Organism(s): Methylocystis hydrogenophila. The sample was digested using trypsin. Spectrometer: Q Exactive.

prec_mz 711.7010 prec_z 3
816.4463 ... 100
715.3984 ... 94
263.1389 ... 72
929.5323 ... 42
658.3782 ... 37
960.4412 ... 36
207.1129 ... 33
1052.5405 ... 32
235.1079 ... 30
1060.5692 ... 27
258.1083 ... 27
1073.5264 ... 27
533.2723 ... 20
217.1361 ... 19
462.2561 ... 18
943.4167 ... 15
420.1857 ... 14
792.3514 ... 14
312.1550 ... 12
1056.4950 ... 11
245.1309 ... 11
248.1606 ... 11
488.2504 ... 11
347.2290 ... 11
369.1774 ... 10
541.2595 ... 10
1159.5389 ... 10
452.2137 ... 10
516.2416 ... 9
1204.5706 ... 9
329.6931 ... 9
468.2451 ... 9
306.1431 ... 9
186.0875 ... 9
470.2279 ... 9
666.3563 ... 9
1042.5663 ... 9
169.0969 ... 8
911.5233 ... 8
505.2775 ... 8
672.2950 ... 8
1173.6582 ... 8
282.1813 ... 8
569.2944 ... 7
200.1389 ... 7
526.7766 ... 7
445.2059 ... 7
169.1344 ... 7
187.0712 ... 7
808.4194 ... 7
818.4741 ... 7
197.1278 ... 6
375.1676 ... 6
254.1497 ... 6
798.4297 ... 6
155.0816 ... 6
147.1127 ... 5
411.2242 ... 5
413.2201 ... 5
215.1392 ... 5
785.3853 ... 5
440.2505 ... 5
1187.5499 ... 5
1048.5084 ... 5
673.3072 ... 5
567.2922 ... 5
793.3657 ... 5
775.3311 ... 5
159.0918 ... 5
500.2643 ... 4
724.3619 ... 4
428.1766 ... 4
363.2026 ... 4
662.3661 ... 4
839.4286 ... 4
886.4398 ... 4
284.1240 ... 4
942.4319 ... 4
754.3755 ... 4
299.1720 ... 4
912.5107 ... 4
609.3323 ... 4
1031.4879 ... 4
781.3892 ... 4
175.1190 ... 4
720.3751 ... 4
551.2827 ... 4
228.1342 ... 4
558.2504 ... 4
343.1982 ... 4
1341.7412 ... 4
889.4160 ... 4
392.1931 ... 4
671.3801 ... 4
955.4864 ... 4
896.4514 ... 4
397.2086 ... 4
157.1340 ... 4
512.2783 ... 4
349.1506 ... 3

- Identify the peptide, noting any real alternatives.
  1. AYANIGSDPALMLTGPVDVTK (prob. 0.99)

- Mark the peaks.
  147.1127 (y1), 155.0816 (int GP), 169.0969 (int PA), 169.1344 (int PV-28), 186.0875 (int AN), 197.1278 (int PV), 200.1389 (int NI-28), 207.1129 (a2), 215.1392 (int LT), 217.1361 (int LM-28), 228.1342 (int NI), 235.1079 (b2), 245.1309 (int LM), 248.1606 (y2), 254.1497 (int GPV), 282.1813 (int PAL), 284.1240 (int DPA), 299.1720 (int ANI), 306.1431 (b3), 312.1550 (int PVD), 329.6931 (y6^2+), 347.2290 (y3), 349.1506 (int YAN), 369.1774 (int GPVD), 392.1931 (a4), 397.2086 (int DPAL), 411.2242 (int PVDV), 413.2201 (int PALM), 420.1857 (b4), 462.2561 (y4), 505.2775 (a5), 516.2416 (b5-17), 533.2723 (b5), 658.3782 (y6), 662.3661 (y13-18^2+), 671.3801 (y13^2+), 715.3984 (y7), 720.3751 (y14-17^2+), 775.3311 (b8-17), 792.3514 (b8), 798.4297 (y8-18), 816.4463 (y8), 911.5233 (y9-18), 912.5107 (y9-17), 929.5323 (y9), 942.4319 (b10-18), 943.4167 (b10-17), 960.4412 (b10), 1042.5663 (y10-18), 1056.4950 (b11-17), 1060.5692 (y10), 1073.5264 (b11), 1173.6582 (y11), 1187.5499 (b12-17), 1204.5706 (b12), 1341.7412 (y13)

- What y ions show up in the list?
  y1, y2, y3, y4, y6, y7, y8, y9, y10, y11 and y13.